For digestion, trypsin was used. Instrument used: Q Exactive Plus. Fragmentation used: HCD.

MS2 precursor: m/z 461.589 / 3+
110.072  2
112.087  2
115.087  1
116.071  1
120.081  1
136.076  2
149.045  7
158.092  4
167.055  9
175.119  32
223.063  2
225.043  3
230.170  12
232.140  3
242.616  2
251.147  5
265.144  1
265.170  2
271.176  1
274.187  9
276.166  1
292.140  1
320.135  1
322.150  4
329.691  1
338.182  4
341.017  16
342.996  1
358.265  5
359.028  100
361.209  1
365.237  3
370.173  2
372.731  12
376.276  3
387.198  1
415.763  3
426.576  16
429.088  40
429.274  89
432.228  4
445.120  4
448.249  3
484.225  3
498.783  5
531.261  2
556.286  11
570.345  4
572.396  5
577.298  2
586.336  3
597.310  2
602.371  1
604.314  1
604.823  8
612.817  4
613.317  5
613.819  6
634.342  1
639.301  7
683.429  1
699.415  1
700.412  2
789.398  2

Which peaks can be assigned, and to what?
y_1 +R 175.119 | y_3 +PD 387.198 | y_4²⁺ +K[TMT6plex] 372.731 | b_1 +[TMT6plex]-M 361.209 | b_3 +YD 639.301 | b_4²⁺ +K[TMT6plex] 498.783 | b_6²⁺ +PD 604.823 | y_1-NH3 158.092 | y_3-NH3 370.173 | R-NH3 immonium 112.087 | Y immonium 136.076 | whole tag 230.170

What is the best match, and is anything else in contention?
[TMT6plex]-MYDK[TMT6plex]PDR
P(correct): 90%

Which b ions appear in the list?
b1, b3, b4 and b6.

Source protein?
Uncharacterized protein (E8L03_15010, A0ABX6NKK2), residues 62 to 68 (not unique: other genes encoding it, 1).

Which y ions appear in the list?
y1, y3 and y4.